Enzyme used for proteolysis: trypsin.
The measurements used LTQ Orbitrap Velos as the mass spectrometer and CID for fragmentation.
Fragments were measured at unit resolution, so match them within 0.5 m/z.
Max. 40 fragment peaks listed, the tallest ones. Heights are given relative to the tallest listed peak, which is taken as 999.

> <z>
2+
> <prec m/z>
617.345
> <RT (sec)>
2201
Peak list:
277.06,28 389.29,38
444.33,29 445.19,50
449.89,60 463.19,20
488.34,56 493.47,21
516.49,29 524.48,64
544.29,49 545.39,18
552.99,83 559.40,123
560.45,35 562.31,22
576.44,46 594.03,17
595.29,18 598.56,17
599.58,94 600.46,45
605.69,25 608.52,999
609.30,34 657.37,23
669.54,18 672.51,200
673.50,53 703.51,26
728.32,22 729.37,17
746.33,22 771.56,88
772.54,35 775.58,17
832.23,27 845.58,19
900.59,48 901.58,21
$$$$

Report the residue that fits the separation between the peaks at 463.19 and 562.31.
The residue matching the gap of 99.12 is valine (V), residue mass 99.07.

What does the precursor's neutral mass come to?
From (m/z − 1.00728) × 2 we get 1232.675 Da.

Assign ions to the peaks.
y3 = 389.29, y4 = 488.34, y5 = 559.40, y6 = 672.51, y7 = 771.56, y8 = 900.59, y9 2+ = 524.48, y10 2+ = 552.99, b4 = 463.19, b5 = 562.31, b7 = 746.33, b4-H2O = 445.19, b5-H2O = 544.29, b6-H2O = 657.37, b7-H2O = 728.32, p-H2O 2+ = 608.52, b5-H2O 13C = 545.39, y5 13C = 560.45, y6 13C = 673.50, y7 13C = 772.54, y8 13C = 901.58

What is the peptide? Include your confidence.
EGFEVLAVNKK (confidence 99%)

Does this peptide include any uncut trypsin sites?
Total missed: 1 (after K10).

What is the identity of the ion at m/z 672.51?
m/z 672.51 is labelled y6, which refers to the last 6 residues (LAVNKK), charge 1+.

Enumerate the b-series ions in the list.
b4, b5 and b7.

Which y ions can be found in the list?
y3, y4, y5, y6, y7, y8, y9 and y10.